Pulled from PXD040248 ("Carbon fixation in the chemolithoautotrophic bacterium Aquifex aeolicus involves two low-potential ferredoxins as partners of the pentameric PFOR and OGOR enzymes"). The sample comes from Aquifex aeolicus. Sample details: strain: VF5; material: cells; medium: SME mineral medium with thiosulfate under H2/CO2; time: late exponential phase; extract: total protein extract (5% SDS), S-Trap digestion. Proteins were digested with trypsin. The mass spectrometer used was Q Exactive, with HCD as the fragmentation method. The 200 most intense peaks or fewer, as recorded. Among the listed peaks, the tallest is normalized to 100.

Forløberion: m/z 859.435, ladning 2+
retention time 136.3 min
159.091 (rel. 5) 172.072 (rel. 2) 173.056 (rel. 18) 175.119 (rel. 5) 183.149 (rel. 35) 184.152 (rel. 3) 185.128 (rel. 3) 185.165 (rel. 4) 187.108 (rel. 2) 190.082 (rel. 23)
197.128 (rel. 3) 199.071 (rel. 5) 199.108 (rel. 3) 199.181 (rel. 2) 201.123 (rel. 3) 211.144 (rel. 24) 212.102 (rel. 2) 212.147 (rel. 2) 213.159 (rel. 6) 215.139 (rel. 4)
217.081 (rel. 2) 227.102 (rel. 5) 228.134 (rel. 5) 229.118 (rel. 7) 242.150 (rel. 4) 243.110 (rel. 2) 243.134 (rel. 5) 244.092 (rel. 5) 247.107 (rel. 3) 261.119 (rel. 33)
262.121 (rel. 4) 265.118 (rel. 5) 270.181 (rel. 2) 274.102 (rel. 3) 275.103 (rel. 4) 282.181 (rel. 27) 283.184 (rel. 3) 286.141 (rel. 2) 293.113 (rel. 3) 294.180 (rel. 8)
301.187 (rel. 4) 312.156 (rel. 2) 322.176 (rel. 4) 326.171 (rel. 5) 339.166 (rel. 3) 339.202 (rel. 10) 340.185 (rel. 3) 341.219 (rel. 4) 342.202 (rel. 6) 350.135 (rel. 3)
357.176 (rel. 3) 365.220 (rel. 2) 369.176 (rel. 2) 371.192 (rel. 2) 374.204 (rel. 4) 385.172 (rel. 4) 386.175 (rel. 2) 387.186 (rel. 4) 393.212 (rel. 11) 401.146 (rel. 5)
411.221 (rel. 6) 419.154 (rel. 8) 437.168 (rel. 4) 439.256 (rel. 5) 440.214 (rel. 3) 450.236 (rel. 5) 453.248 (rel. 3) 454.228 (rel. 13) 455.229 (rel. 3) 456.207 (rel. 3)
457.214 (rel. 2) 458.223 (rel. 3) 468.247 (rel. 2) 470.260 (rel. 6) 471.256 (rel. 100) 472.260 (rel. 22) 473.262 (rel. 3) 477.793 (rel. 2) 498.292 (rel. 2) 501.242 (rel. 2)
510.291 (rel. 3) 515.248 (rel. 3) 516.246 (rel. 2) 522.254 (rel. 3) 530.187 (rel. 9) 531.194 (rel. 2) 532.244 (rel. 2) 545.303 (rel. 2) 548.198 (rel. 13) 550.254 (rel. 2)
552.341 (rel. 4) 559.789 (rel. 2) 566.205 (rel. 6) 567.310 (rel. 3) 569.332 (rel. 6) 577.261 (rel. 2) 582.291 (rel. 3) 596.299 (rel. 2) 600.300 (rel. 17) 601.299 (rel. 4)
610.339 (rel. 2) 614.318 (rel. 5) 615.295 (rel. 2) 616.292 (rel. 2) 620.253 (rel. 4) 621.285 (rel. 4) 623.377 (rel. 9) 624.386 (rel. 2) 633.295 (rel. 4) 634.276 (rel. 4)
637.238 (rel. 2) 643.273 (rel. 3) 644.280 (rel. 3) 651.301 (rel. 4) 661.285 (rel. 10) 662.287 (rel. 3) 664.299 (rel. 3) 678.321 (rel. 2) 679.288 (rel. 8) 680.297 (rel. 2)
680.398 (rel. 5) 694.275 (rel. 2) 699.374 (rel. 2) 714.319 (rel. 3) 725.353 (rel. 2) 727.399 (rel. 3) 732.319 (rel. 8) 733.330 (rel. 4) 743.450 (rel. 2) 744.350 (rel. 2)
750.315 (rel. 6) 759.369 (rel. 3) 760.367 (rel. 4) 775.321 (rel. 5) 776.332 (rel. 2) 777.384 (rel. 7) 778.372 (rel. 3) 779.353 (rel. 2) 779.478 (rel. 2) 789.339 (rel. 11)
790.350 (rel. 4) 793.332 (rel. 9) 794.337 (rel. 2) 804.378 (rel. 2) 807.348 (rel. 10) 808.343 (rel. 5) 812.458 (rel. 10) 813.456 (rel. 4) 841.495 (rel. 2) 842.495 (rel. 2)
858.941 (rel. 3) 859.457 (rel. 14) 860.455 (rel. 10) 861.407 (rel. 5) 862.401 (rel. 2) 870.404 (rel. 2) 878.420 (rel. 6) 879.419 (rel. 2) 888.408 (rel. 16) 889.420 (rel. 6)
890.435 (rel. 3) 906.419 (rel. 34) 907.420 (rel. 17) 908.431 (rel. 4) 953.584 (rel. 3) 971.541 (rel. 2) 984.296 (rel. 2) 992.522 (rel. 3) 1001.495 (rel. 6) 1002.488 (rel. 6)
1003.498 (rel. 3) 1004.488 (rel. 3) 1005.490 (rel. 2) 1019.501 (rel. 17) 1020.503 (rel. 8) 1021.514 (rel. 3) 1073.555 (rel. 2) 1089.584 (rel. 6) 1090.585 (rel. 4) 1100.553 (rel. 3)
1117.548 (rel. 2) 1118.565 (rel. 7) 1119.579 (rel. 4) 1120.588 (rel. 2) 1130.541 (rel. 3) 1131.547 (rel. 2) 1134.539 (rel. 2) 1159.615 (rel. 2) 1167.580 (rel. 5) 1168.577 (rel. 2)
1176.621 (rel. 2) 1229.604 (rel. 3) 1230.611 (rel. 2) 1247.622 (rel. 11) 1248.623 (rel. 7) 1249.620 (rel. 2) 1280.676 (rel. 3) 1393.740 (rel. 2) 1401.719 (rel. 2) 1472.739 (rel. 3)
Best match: EYGSEIAGVIVEPIAGN (confident)
Elemental formula: C76H120N18O27
Explained intensity: 64%
Cleavages seen: 13 of 16
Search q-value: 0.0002
Source protein: Glutamate-1-semialdehyde 2,1-aminomutase (hemL, O66998)
Organism: Aquifex aeolicus
Peptide ends: one end was not made by the enzyme
Order not shown by the fragments: E1-Y2, A7-G8, G16-N17
Fragment matches: 190.082 y(2), 261.119 y(3), 374.204 y(4), 471.256 y(5), 600.300 y(6), 699.374 y(7), 812.458 y(8), 293.113 b(2), 350.135 b(3), 437.168 b(4), 566.205 b(5), 679.288 b(6), 807.348 b(8), 906.419 b(9), 1019.501 b(10), 1118.565 b(11), 1247.622 b(12), 172.072 y(2)-H2O, 173.056 y(2)-NH3, 243.110 y(3)-H2O, 244.092 y(3)-NH3, 357.176 y(4)-NH3, 454.228 y(5)-NH3, 582.291 y(6)-H2O, 275.103 b(2)-H2O, 419.154 b(4)-H2O, 548.198 b(5)-H2O, 661.285 b(6)-H2O, 732.319 b(7)-H2O, 789.339 b(8)-H2O, 888.408 b(9)-H2O, 1001.495 b(10)-H2O, 1100.553 b(11)-H2O, 1229.604 b(12)-H2O, 265.118 a(2), 651.301 a(6), 779.353 a(8), 878.420 a(9), 183.149 int(PI-CO), 185.128 int(IA), 185.165 int(VI-CO), 199.071 int(SE-H2O), 199.108 int(EP-CO), 201.123 int(VE-CO), 211.144 int(PI), 213.159 int(VI), 215.139 int(EI-CO), 217.081 int(SE), 227.102 int(EP), 228.134 int(AGV), 229.118 int(VE), 242.150 int(IAG), 243.134 int(EI), 270.181 int(GVI), 274.102 int(GSE), 282.181 int(PIA), 322.176 int(EPI-H2O), 326.171 int(VEP), 339.202 int(PIAG), 340.185 int(EPI), 341.219 int(IAGV), 342.202 int(IVE), 371.192 int(EIAG), 387.186 int(GSEI), 411.221 int(EPIA), 439.256 int(IVEP), 184.152 int(PI-CO) M+1, 212.147 int(PI) M+1, 262.121 y(3) M+1, 283.184 int(PIA) M+1, 455.229 y(5)-NH3 M+1, 472.260 y(5) M+1, 473.262 y(5) M+2, 601.299 y(6) M+1, 662.287 b(6)-H2O M+1, 680.297 b(6) M+1, 813.456 y(8) M+1, 879.419 a(9) M+1, 907.420 b(9) M+1, 1020.503 b(10) M+1, 1021.514 b(10) M+2, 1230.611 b(12)-H2O M+1, 1248.623 b(12) M+1, 1249.620 b(12) M+2